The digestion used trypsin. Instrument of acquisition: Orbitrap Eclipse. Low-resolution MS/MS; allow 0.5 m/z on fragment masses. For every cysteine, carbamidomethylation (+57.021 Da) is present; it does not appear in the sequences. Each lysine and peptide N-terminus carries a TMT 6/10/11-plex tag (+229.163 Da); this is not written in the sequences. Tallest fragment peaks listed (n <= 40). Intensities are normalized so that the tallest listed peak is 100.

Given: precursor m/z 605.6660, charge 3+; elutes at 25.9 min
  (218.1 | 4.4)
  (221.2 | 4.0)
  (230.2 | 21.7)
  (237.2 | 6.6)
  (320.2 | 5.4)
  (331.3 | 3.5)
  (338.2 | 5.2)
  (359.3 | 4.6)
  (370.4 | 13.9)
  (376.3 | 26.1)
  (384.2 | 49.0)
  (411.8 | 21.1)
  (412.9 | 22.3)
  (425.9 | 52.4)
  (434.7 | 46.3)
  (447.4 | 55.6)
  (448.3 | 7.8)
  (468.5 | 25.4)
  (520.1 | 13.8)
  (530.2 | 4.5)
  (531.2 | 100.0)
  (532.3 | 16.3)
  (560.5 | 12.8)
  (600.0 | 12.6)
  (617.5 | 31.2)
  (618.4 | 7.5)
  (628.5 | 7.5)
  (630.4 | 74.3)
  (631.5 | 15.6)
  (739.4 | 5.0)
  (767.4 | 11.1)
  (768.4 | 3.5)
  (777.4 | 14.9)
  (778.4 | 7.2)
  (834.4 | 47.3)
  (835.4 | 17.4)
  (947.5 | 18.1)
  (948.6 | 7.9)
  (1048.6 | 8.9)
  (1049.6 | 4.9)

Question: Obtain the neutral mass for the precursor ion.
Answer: 1813.976 Da, from (m/z − 1.00728) × 3.

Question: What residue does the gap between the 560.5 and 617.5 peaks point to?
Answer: The residue matching the gap of 57.0 is glycine (G), residue mass 57.0.

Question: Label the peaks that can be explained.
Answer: y1 +K = 376.3; y2 +A = 447.4; y3 +I = 560.5; y4 +G = 617.5; y5 +C = 777.4; y6 +G = 834.4; y7 +L = 947.5; y8 +T = 1048.6; b3 +EGD = 531.2; b4 +V = 630.4; b5 +H = 767.4; b5++ = 384.2; b6++ +T = 434.7; b8++ +LG = 520.1; b10++ +CG = 628.5; b6-H2O++ = 425.9; a1 = 331.3; a5 = 739.4; y2 iso1 = 448.3; b3 iso1 = 532.3; y4 iso1 = 618.4; b4 iso1 = 631.5; b5 iso1 = 768.4; y5 iso1 = 778.4; y6 iso1 = 835.4; y7 iso1 = 948.6; y8 iso1 = 1049.6

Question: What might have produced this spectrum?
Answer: EGDVHTLGCGIAK (confidence 99%)

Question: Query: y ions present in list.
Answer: y1, y2, y3, y4, y5, y6, y7 and y8.

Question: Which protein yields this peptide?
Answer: Integrin alpha-V (Itgav, P43406), residues 892 to 904.

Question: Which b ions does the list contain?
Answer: b3, b4, b5, b6, b8 and b10.